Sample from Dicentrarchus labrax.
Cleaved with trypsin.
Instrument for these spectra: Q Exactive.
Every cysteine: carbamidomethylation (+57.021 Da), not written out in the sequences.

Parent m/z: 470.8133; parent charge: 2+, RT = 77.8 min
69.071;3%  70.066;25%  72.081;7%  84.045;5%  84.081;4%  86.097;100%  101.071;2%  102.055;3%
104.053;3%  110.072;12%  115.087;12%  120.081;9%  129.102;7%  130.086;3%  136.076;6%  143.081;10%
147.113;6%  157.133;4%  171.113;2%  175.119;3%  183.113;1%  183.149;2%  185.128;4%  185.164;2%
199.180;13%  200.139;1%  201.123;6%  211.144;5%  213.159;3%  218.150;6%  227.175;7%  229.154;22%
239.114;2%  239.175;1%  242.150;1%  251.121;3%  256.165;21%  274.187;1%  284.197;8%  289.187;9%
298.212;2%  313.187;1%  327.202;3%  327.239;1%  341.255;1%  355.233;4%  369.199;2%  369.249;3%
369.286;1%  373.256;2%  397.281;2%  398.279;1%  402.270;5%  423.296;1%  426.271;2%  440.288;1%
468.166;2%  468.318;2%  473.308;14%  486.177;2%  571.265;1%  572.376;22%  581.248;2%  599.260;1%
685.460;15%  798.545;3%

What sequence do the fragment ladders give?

From precursor m/z 470.8133 and charge 2+, the neutral mass comes to 939.612 Da.

Starting from water plus a proton (19.018), the y series reads from the C-terminus:
y1 147.113: +128.095 = K
y2 218.150: +71.037 = A
y3 289.187: +71.037 = A
y4 402.270: +113.083 = L/I
y5 473.308: +71.038 = A
y6 572.376: +99.068 = V
y7 685.460: +113.084 = L/I
y8 798.545: +113.085 = L/I
From the end of the y ladder to the whole peptide (MH+): 142.07 = perhaps A + A

b series, N-terminal residue first, counted from a proton (1.007):
b2 143.081: +142.074 = perhaps A + A
b3 256.165: +113.084 = L/I
b4 369.249: +113.084 = L/I
b5 468.318: +99.069 = V

Sequence with mass gaps: [142.074]LLVALAAK. L = Leu or Ile.

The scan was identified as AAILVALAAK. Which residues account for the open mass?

Gap 142.074 -> AA (142.074)
Its calculated mass is 939.612 Da, and the precursor gives 939.612.

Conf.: 99%
Peaks accounted for: 72.081 -> immonium V, 84.081 -> immonium K-NH3, 86.097 -> immonium L/I, 115.087 -> a(2), 129.102 -> y(1)-H2O, 130.086 -> y(1)-NH3, 143.081 -> b(2), 147.113 -> y(1), 157.133 -> internal AI-CO, 171.113 -> internal VA, 185.128 -> internal AI, 185.164 -> internal LV-CO, 199.180 -> internal IL-CO, 200.139 -> y(2)-H2O, 201.123 -> y(2)-NH3, 213.159 -> internal LV, 218.150 -> y(2), 227.175 -> internal IL, 256.165 -> b(3), 284.197 -> internal LVA, 289.187 -> y(3), 298.212 -> internal AIL, 327.202 -> internal ALAA, 341.255 -> a(4), 355.233 -> internal VALA, 369.249 -> b(4), 397.281 -> internal AILV, 402.270 -> y(4), 468.318 -> b(5), 473.308 -> y(5), 572.376 -> y(6), 685.460 -> y(7), 798.545 -> y(8)